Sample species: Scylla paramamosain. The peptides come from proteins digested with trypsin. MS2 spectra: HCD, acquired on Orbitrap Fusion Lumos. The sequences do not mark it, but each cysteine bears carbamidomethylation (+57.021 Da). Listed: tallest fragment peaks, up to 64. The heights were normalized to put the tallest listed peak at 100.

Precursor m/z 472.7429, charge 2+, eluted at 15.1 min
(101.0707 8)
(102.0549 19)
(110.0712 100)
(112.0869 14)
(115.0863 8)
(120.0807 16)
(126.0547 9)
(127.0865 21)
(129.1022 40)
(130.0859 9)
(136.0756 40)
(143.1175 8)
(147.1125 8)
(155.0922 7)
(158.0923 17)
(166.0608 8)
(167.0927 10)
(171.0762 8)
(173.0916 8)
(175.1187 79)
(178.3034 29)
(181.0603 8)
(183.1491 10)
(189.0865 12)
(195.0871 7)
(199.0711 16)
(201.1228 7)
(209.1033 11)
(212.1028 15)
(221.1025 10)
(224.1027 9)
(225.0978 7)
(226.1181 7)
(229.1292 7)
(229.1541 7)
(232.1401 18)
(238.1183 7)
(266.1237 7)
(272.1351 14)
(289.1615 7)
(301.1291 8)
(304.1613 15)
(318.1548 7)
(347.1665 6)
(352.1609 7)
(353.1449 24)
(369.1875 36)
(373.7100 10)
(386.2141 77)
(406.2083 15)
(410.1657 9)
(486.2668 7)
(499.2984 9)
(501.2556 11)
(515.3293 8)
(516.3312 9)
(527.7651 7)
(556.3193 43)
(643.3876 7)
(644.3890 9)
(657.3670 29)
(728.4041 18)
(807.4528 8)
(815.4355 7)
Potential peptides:
  ESATGIPNR	very strong
Modified residues: none
Calculated mass: 943.4723 Da
Mass error: -1.1 ppm
Intensity explained: 38%
Cleavages seen: 8 of 8
Peptide ends: one end was not made by the enzyme
Residues whose order the peaks leave open: none
Peaks accounted for: y1 +R = 175.1187, y2 +N = 289.1615, y3 +P = 386.2141, y4 +I = 499.2984, y5 +G = 556.3193, y6 +T = 657.3670, y7 +A = 728.4041, y8 +S = 815.4355, y1-NH3 = 158.0923, y2-NH3 = 272.1351, y3-NH3 = 369.1875, b2-H2O = 199.0711, a1 = 102.0549, a2 = 189.0865, imm(R-NH3) = 112.0869